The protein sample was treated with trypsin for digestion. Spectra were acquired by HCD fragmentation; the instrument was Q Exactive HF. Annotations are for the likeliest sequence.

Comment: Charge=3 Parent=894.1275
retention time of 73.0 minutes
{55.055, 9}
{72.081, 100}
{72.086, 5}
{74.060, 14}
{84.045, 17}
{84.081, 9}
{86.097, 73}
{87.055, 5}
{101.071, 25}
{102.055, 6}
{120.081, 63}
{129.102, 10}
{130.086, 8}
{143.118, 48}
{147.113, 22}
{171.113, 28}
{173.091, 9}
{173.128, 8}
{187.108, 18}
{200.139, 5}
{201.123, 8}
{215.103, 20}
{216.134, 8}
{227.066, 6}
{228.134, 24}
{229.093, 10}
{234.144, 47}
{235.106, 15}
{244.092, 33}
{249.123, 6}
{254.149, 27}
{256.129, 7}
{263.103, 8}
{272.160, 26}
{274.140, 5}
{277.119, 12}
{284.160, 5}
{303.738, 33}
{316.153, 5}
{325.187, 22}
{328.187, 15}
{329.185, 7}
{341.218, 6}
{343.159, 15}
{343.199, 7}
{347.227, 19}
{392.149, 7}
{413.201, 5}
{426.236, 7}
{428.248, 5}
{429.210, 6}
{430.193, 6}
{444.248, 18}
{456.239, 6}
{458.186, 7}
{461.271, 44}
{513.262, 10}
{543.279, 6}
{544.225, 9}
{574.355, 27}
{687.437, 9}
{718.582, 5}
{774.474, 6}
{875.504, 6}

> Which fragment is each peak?
147.11 is y1 +K | 74.06 is y1^2 | 234.14 is y2 +S | 347.23 is y3 +L | 461.27 is y4 +N | 574.36 is y5 +L | 687.44 is y6 +L | 774.47 is y7 +S | 875.50 is y8 +T | 171.11 is b2 +GI | 272.16 is b3 +T | 343.20 is b4 +A | 444.25 is b5 +T | 129.10 is y1-H2O | 130.09 is y1-NH3 | 216.13 is y2-H2O | 254.15 is b3-H2O | 325.19 is b4-H2O | 426.24 is b5-H2O | 513.26 is b6-H2O | 143.12 is a2 | 173.09 is int(TA) | 173.13 is int(SL-CO) | 187.11 is int(DV-CO) | 200.14 is int(LN-CO) | 201.12 is int(SL) | 215.10 is int(DV) | 228.13 is int(LN) | 229.09 is int(NN) | 235.11 is int(DF-CO) | 244.09 is int(QD) | 249.12 is int(FE-CO) | 256.13 is int(TAT-H2O) | 263.10 is int(DF) | 274.14 is int(TAT) | 277.12 is int(FE) | 316.15 is int(SLD) | 328.19 is int(LDV) | 341.22 is int(LLN) | 343.16 is int(DVQ) | 428.25 is int(SLLN) | 429.21 is int(SLNN) | 430.19 is int(NSLD) | 458.19 is int(DVQD) | 72.08 is V immonium | 84.05 is E-H2O immonium | 84.08 is K-NH3 immonium | 86.10 is L/I immonium | 87.06 is N immonium | 101.07 is Q immonium | 102.06 is E immonium | 120.08 is F immonium

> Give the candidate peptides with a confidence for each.
1. GITATSLNNSLDVQDFETSLLNLSK | secure

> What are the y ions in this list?
y1, y2, y3, y4, y5, y6, y7 and y8.